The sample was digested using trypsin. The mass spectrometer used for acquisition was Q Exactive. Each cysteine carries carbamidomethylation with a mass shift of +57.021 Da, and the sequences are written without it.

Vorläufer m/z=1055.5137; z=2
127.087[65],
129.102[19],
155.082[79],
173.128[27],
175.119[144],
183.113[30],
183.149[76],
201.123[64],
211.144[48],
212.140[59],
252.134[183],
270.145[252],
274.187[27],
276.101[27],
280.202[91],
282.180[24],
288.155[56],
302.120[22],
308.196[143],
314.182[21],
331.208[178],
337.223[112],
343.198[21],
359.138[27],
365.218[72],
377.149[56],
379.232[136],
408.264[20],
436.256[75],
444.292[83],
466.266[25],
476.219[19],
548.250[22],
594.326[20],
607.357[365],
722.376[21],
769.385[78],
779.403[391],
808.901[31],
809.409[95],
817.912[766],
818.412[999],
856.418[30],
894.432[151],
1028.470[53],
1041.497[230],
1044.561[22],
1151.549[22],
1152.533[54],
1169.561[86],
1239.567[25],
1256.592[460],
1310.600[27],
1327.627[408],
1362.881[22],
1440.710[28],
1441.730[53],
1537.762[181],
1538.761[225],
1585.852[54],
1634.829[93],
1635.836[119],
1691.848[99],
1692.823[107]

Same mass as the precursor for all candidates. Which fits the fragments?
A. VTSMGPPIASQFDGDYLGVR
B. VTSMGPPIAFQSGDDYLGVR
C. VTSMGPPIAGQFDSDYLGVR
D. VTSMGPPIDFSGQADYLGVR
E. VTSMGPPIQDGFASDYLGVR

Answer A: VTSMGPPIASQFDGDYLGVR.

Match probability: 0.99
Ions assigned: 127.087 int(GP-CO); 155.082 int(GP); 173.128 a2; 175.119 y1; 183.113 b2-H2O; 183.149 int(PI-CO); 201.123 b2; 211.144 int(PI); 252.134 int(GPP); 270.145 b3-H2O; 274.187 y2; 276.101 int(SMG); 282.180 int(PIA); 288.155 b3; 308.196 int(PPI); 314.182 y3-NH3; 331.208 y3; 365.218 int(GPPI); 377.149 int(TSMG); 379.232 int(PPIA); 444.292 y4; 466.266 int(PPIAS); 476.219 b5; 594.326 int(PPIASQ); 607.357 y5; 722.376 y6; 769.385 y14 2+; 779.403 y7; 808.901 y15-H2O 2+; 817.912 y15 2+; 818.412 y15 2+ 13C; 894.432 y8; 1041.497 y9; 1151.549 y10-H2O; 1152.533 y10-NH3; 1169.561 y10; 1239.567 y11-NH3; 1256.592 y11; 1310.600 y12-NH3; 1327.627 y12; 1440.710 y13; 1537.762 y14; 1538.761 y14 13C; 1634.829 y15; 1635.836 y15 13C; 1691.848 y16